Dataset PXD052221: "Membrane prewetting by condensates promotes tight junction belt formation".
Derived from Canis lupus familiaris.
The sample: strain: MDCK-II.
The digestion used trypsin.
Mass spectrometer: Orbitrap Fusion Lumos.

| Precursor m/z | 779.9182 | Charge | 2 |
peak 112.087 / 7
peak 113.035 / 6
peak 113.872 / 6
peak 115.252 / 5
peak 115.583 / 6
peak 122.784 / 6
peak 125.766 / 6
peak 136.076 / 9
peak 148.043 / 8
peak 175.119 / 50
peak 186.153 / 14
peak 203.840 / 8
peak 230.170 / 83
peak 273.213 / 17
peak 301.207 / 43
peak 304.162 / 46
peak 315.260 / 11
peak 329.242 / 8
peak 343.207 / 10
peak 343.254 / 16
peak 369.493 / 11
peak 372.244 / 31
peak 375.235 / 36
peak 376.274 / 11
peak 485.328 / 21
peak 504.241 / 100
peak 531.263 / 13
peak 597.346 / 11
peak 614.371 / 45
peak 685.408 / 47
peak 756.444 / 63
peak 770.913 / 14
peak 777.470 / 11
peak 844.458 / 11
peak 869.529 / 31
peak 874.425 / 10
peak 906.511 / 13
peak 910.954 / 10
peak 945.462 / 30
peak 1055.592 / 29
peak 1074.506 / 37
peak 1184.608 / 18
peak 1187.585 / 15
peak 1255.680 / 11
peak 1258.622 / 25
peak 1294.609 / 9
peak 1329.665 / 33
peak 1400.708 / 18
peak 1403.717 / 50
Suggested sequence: (+229.16)-AALEAAIADAEQ(+0.98)R
Conf.: near certain, 99%
Other contenders: none
Modifications: a TMT 6/10/11-plex tag on the N-terminus and deamidation on Q12; Mass error: +1.1 ppm; Matched intensity: 67%; Bonds covered: 10 of 12; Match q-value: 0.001; Measured neutral mass: 1557.822 Da
Fragment annotation: 112.087 is imm R-NH3; 175.119 is y1; 230.170 is intact tag; 273.213 is a1; 301.207 is b1; 304.162 is y2; 372.244 is b2; 485.328 is b3; 504.241 is y4; 614.371 is b4; 685.408 is b5; 756.444 is b6; 770.913 is p-H2O++; 869.529 is b7; 874.425 is y8; 945.462 is y9; 1055.592 is b9; 1074.506 is y10; 1187.585 is y11; 1255.680 is b11; 1258.622 is y12